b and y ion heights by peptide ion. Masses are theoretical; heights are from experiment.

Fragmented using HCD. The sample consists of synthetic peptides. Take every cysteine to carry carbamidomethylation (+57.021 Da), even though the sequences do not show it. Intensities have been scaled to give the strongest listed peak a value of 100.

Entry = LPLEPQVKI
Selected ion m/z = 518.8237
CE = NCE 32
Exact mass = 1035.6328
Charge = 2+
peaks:
132.102:2 [y1]
211.144:33 [b2]
260.197:18 [y2]
292.692:2 [y5(2+)]
324.228:4 [b3]
359.265:6 [y3]
453.271:23 [b4]
462.282:100 [y8(2+)]
584.377:56 [y5]
678.382:7 [b6]
713.419:21 [y6]
777.451:9 [b7]
826.503:35 [y7]
905.545:2 [b8]
923.556:21 [y8]

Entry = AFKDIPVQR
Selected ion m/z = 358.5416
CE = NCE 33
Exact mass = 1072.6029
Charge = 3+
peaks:
175.119:54 [y1]
219.113:7 [b2]
231.621:2 [b4(2+)]
250.153:21 [y4(2+)]
303.178:91 [y2]
347.208:6 [b3]
386.224:2 [b7(2+)]
402.246:100 [y3]
428.256:2 [y7(2+)]
462.235:54 [b4]
499.299:88 [y4]
575.319:30 [b5]
612.383:8 [y5]
727.410:13 [y6]

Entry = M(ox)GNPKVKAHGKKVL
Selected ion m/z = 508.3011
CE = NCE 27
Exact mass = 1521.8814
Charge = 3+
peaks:
132.102:25 [y1]
205.064:25 [b2]
319.107:25 [b3]
341.224:25 [y6(2+)]
490.261:25 [b9(2+)]
602.898:100 [y11(2+)]
646.866:25 [b12(2+)]
696.401:50 [b13(2+)]

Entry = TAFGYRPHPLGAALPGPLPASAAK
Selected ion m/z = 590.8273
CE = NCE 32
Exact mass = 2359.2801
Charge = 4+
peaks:
145.097:3 [y3(2+)]
147.113:2 [y1]
173.092:3 [b2]
218.150:2 [y2]
272.658:12 [y6(2+)]
289.187:2 [y3]
376.219:6 [y4]
377.727:11 [y8(2+)]
447.256:4 [y5]
454.764:28 [y10(2+)]
465.733:4 [b8(2+)]
514.259:2 [b9(2+)]
544.309:84 [y6]
570.801:7 [b10(2+)]
599.312:12 [b11(2+)]
634.830:43 [b12(2+)]
657.393:7 [y7]
670.349:100 [b13(2+)]
696.346:2 [b6]
726.891:46 [b14(2+)]
754.446:13 [y8]
803.928:30 [b16(2+)]
811.467:14 [y9]
908.520:6 [y10]
930.458:10 [b8]
1339.691:1 [b13]
1452.775:2 [b14]

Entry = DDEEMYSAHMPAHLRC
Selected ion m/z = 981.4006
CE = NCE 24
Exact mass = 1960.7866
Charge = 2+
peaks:
335.150:12 [y2]
448.234:16 [y3]
489.146:16 [b4]
585.293:10 [y4]
620.187:12 [b5]
737.331:15 [y12(2+)]
753.382:100 [y6]
801.852:14 [y13(2+)]
866.374:61 [y14(2+)]
884.423:39 [y7]
892.380:45 [b15(2+)]
941.319:11 [b8]
1021.482:36 [y8]
1078.378:36 [b9]
1092.519:23 [y9]
1209.419:51 [b10]
1342.614:11 [y11]

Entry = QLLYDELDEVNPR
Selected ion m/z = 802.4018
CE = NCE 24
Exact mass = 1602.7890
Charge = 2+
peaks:
175.119:3 [y1]
242.150:71 [b2]
272.172:58 [y2]
355.234:70 [b3]
386.215:57 [y3]
485.283:21 [y4]
518.297:13 [b4]
614.326:30 [y5]
625.288:14 [y10(2+)]
633.324:9 [b5]
681.830:13 [y11(2+)]
729.353:69 [y6]
738.372:3 [y12(2+)]
762.367:7 [b6]
842.437:55 [y7]
875.451:5 [b7]
971.479:51 [y8]
990.478:4 [b8]
1086.506:100 [y9]
1119.520:4 [b9]
1218.589:6 [b10]
1249.570:97 [y10]
1332.632:6 [b11]
1362.654:66 [y11]
1475.738:3 [y12]

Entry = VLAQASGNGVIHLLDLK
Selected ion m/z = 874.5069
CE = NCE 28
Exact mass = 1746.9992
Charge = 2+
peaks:
147.113:17 [y1]
213.160:58 [b2]
260.197:75 [y2]
284.197:25 [b3]
375.224:33 [y3]
412.255:25 [b4]
483.293:25 [b5]
488.308:25 [y4]
601.392:25 [y5]
633.364:8 [y12(2+)]
668.883:8 [y13(2+)]
732.912:42 [y14(2+)]
738.451:50 [y6]
744.912:17 [b15(2+)]
768.431:100 [y15(2+)]
824.973:17 [y16(2+)]
851.535:33 [y7]
897.479:8 [b10]
1007.625:33 [y9]
1121.668:17 [y10]
1147.622:17 [b12]
1178.689:50 [y11]
1260.706:17 [b13]
1265.721:83 [y12]
1336.758:75 [y13]
1373.790:17 [b14]
1488.817:33 [b15]
1535.854:17 [y15]

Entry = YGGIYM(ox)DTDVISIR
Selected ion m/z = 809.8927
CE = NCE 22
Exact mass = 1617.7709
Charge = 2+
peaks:
175.119:15 [y1]
221.092:4 [b2]
278.114:26 [b3]
288.203:7 [y2]
375.235:55 [y3]
391.198:36 [b4]
488.319:24 [y4]
533.266:2 [y9(2+)]
554.261:16 [b5]
587.388:12 [y5]
614.798:36 [y10(2+)]
671.340:9 [y11(2+)]
699.850:21 [y12(2+)]
701.296:13 [b6]
702.414:10 [y6]
728.361:17 [y13(2+)]
803.462:17 [y7]
816.323:10 [b7]
917.371:3 [b8]
918.489:41 [y8]
1032.398:8 [b9]
1065.525:51 [y9]
1131.466:12 [b10]
1228.588:100 [y10]
1244.550:21 [b11]
1331.582:3 [b12]
1341.672:2 [y11]
1398.693:2 [y12]
1444.667:3 [b13]

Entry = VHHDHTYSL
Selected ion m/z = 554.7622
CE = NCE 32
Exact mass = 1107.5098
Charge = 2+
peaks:
110.071:27 [immonium H]
132.102:11 [y1]
219.134:42 [y2]
237.135:100 [b2]
313.643:17 [b5(2+)]
364.167:52 [b6(2+)]
374.194:12 [b3]
436.698:22 [y7(2+)]
445.699:19 [b7(2+)]
489.220:31 [b4]
505.228:22 [y8(2+)]
620.304:16 [y5]
626.279:27 [b5]
727.327:21 [b6]
735.331:8 [y6]
872.390:59 [y7]
890.390:6 [b7]
977.422:3 [b8]
1009.449:3 [y8]

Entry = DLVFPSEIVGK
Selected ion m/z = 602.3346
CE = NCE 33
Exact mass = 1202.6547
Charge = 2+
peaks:
147.113:6 [y1]
204.134:7 [y2]
229.118:100 [b2]
303.203:14 [y3]
328.187:31 [b3]
365.211:14 [y7(2+)]
416.287:7 [y4]
438.745:3 [y8(2+)]
545.329:4 [y5]
632.361:10 [y6]
729.414:75 [y7]
876.483:50 [y8]
975.551:12 [y9]